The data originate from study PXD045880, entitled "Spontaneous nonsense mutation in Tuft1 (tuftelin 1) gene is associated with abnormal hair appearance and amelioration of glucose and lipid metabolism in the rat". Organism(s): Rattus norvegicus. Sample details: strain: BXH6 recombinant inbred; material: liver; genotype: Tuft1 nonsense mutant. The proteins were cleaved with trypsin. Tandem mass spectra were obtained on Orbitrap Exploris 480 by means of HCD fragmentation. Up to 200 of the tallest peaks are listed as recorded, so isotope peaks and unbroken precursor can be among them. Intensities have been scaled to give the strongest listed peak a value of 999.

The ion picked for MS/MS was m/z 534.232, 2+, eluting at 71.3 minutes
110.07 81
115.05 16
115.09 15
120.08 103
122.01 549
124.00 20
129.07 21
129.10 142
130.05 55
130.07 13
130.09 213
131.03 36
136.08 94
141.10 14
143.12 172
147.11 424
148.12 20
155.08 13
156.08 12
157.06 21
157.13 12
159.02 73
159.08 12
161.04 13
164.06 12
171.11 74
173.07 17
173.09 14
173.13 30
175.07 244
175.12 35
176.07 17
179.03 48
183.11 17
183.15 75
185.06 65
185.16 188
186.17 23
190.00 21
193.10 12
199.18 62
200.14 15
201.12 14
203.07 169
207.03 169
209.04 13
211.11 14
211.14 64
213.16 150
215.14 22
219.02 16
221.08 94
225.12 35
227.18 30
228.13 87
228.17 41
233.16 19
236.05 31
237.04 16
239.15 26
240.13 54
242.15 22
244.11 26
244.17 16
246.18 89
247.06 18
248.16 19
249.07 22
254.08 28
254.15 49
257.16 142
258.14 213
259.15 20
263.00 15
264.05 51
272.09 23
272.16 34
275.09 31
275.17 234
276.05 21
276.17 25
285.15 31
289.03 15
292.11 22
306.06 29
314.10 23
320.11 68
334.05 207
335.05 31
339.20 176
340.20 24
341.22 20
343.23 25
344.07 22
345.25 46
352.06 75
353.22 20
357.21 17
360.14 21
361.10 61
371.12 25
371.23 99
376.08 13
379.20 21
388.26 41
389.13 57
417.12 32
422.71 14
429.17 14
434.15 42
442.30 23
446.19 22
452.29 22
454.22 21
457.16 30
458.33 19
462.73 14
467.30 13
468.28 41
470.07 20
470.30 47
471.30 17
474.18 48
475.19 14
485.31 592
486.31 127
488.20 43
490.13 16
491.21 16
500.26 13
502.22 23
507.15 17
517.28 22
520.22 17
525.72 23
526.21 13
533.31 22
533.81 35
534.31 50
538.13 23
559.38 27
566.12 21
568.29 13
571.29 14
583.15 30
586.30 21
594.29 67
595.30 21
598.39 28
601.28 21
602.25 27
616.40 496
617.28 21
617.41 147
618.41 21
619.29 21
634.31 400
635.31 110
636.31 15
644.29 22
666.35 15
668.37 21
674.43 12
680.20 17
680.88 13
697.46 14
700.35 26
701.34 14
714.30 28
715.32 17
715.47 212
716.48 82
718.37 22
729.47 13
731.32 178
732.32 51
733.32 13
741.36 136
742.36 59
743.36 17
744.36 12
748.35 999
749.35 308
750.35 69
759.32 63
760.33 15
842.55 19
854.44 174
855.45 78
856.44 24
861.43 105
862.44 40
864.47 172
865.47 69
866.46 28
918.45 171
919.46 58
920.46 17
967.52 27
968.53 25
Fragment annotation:
ion	m/z
y6	748.35
y4	485.31
a1	122.01
y1	147.11
y5	634.31
y6+i	749.35
y2	275.17
y1-17	130.09
y2-17	258.14
y6-17	731.32
internal PIQ	339.20
internal GI-28	143.12
y8	918.45
b2	207.03
y2-18	257.16
y1-18	129.10
y4+i	486.31
y5+i	635.31
y7	861.43
y3-17	371.23
internal IN	228.13
internal PI-28	183.15
internal GI	171.11
y6+2i	750.35
b3	320.11
internal PI	211.14
internal NC(+45.99)P	361.10
y8+i	919.46
internal NC(+45.99)	264.05
y6-17+i	732.32
internal INC(+45.99)P	474.18
a2	179.03
internal C(+45.99)PIQ	488.20
b4	434.15
y3	388.26
y4-17	468.28
y7+i	862.44
b4-17	417.12
internal NC(+45.99)-28	236.05
internal GIN	285.15
b5	583.15
y2+i	276.17
precursor-17(2+)	525.72
internal IQ	242.15
a3	292.11
b5-17	566.12
internal C(+45.99)PI	360.14
y5-17	617.28
y2-17+i	259.15
y1+i	148.12
internal C(+45.99)P	247.06
b6	680.20
y8+2i	920.46
y5+2i	636.31
internal IN-28	200.14
y7-17(2+)	422.71
y6-17+2i	733.32
Assignment: C(+45.99)GINC(+45.99)PIQK
Probability correct: 99%
Modifications: methylthio (MMTS) blocking on C1 and methylthio (MMTS) blocking on C5; Intensity explained: 53%; Cleavages seen: 8 of 8; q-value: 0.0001; Protein: NPC intracellular cholesterol transporter 2 (Npc2, F7FJQ3); Location: 127-135; Residues whose order the peaks leave open: none